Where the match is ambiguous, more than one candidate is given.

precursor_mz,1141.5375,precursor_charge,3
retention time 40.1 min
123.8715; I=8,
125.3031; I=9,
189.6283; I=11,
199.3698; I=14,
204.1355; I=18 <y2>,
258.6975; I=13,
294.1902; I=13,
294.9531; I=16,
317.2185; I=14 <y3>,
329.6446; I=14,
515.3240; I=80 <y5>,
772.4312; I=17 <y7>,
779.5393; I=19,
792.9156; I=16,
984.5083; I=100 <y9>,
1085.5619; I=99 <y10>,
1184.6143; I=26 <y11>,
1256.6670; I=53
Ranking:
  SQFKEEGDASEDSPLSSASSQAVTPDEQPTLGK (60%)
Neutral mass: 3421.591 Da

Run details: The sample under study is from Homo sapiens. The fragmentation method was HCD.